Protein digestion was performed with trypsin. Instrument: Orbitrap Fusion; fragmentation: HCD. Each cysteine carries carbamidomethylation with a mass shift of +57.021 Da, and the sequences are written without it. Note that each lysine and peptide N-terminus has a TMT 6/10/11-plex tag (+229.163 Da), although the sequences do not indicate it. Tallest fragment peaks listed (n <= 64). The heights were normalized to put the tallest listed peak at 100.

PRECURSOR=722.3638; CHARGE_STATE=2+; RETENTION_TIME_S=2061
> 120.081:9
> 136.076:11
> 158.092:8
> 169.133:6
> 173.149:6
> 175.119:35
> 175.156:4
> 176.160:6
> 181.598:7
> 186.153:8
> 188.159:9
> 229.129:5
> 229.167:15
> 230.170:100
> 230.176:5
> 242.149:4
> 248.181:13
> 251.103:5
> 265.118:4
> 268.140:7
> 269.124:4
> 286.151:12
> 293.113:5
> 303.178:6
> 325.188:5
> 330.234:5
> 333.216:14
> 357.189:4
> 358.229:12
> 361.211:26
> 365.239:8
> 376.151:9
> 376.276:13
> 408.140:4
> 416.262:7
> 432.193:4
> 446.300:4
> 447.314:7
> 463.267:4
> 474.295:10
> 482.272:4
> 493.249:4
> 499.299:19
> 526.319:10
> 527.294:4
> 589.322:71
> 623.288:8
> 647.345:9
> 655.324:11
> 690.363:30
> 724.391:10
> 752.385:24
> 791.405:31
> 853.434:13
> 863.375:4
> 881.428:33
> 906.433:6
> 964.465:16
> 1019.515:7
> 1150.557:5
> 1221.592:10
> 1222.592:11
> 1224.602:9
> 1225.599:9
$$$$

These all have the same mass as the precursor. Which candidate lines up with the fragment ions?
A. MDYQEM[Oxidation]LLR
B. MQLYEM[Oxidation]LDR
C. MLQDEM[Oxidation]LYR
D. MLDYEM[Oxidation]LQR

Which one? D, MLDYEM[Oxidation]LQR.

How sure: 99%
What each peak is: 136.08 [Y immonium], 158.09 [y1-NH3], 175.12 [y1], 230.17 [tag ion], 286.15 [y2-NH3], 303.18 [y2], 333.22 [a1], 361.21 [b1], 408.14 [internal DYE], 416.26 [y3], 446.30 [a2], 474.30 [b2], 499.30 [y4-CH4SO], 589.32 [b3], 690.36 [prec-CH4SO^2], 724.39 [a4], 752.39 [b4], 791.41 [y6-CH4SO], 853.43 [a5], 881.43 [b5], 906.43 [y7-CH4SO], 964.47 [b6-CH4SO], 1019.52 [y8-CH4SO]